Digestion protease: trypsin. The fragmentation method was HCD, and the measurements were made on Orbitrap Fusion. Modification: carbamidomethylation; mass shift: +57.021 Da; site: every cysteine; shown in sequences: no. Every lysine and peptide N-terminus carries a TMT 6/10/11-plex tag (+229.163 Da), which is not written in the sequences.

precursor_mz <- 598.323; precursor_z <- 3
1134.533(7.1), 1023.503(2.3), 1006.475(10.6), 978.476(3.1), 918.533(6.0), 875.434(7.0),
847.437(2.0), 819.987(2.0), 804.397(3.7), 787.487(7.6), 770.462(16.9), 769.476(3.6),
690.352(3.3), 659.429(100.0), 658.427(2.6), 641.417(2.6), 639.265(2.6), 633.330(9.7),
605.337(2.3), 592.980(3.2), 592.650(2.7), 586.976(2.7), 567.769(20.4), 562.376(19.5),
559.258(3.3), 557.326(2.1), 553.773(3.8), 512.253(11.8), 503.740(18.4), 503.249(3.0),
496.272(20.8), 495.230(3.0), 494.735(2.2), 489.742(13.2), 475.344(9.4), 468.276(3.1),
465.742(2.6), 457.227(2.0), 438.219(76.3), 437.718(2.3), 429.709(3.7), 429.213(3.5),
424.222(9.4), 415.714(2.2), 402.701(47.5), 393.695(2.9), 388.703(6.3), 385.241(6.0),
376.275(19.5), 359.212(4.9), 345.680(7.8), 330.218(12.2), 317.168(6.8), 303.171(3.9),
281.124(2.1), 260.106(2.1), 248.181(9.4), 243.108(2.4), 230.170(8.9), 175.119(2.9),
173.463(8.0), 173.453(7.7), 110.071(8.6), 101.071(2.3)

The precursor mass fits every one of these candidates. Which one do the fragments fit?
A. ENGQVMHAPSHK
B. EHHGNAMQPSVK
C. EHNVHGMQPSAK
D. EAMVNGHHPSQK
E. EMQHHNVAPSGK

Which one? B, EHHGNAMQPSVK. The number of matched b and y ions is 2 for A, 21 for B, 3 for C, 2 for D and 5 for E.

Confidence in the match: very strong
Fragment assignments:
ion	m/z
y4	659.429
b6²⁺	438.219
b5²⁺	402.701
b2	496.272
b8²⁺	567.769
y3	562.376
y1	376.275
b7²⁺	503.740
y5-NH3	770.462
y4²⁺	330.218
b7	1006.475
b3	633.330
y2	475.344
intact tag	230.170
H immonium	110.071
b4²⁺	345.680
y5	787.487
b8	1134.533
b6	875.434
b3²⁺	317.168
y6	918.533
y5-H2O²⁺	385.241
b1	359.212
b5	804.397
b6-NH3²⁺	429.709
y5-H2O	769.476
b6-H2O²⁺	429.213
b8-NH3²⁺	559.258
b4	690.352
prec-NH3³⁺+i	592.980
a2	468.276
a7	978.476
b7-NH3²⁺	495.230
b5-H2O²⁺	393.695
prec-NH3³⁺	592.650
y4-H2O	641.417
internal GNA	243.108
Q immonium	101.071
a3	605.337
b7-H2O²⁺	494.735
internal MQ	260.106
a6	847.437